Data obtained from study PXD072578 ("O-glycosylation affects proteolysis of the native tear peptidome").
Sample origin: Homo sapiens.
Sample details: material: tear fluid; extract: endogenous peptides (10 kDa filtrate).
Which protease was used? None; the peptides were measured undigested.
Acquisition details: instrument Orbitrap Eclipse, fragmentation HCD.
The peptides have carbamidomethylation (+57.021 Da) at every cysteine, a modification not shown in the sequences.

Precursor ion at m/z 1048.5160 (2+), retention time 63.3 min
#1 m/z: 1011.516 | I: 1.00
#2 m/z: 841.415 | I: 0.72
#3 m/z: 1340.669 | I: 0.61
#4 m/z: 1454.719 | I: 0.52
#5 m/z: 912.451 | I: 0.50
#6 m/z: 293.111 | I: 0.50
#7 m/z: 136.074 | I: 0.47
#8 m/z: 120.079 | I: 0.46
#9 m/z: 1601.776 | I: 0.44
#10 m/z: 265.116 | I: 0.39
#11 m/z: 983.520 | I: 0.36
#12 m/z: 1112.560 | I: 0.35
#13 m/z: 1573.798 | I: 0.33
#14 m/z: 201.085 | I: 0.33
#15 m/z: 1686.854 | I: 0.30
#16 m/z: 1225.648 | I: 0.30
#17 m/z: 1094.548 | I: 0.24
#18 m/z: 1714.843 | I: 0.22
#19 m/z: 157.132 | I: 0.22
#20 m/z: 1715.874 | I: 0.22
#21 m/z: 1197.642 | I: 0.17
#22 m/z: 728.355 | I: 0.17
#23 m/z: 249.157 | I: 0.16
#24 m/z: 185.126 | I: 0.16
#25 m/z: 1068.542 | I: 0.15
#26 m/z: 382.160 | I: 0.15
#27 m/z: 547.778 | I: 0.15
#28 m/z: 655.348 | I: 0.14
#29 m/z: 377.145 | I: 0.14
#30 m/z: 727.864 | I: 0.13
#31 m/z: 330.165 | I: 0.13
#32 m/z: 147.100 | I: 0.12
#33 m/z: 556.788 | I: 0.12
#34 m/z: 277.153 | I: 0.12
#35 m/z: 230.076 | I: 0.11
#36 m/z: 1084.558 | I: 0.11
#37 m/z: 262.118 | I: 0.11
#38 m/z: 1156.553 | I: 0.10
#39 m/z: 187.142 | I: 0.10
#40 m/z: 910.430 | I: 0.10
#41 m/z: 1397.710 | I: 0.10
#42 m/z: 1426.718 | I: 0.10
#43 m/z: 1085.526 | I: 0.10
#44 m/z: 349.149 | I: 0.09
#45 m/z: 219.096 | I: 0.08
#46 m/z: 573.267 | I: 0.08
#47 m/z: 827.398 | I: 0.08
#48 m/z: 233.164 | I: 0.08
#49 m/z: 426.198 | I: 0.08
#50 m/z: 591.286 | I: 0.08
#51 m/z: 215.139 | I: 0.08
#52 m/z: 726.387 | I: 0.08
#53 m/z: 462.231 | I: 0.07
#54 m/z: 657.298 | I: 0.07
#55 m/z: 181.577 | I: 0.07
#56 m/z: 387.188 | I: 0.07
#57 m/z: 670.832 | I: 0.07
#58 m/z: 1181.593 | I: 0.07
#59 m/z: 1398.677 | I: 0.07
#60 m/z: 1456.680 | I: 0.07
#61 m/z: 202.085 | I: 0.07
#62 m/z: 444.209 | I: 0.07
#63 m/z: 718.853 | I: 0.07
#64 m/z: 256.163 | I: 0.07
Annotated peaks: y2 219.096; y3 382.160; y10 1085.526; b2 185.126; b3 256.163; b6 655.348; b7 726.387; b8 841.415; b9 912.451; b10 1011.516; b11 1112.560; b11²⁺ 556.788; b12 1225.648; b13 1340.669; b13²⁺ 670.832; b14 1397.710; b15 1454.719; b15²⁺ 727.864; b16 1601.776; b17 1714.843; y2-H2O 201.085; b11-H2O 1094.548; b11-H2O²⁺ 547.778; b15-H2O²⁺ 718.853; a2 157.132; a10 983.520; a15 1426.718; a16 1573.798; TL-CO internal 187.142; TL internal 215.139; DGG internal 230.076; IY-CO internal 249.157; GGF internal 262.118; YE-CO internal 265.116; IY internal 277.153; YE internal 293.111; TLD internal 330.165; DGGF internal 377.145; DAVT internal 387.188; immonium F 120.079; immonium Y 136.074
Ranking:
- AIAENRADAVTLDGGFIYEA, probability 99%
PTMs: none; Elemental formula: C92H142N24O32; Calculated mass: 2095.0222 Da; Bond coverage: 15 of 19; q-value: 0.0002; Species: Homo sapiens; Order taken from the database: A1-I2, E4-R6, E19-A20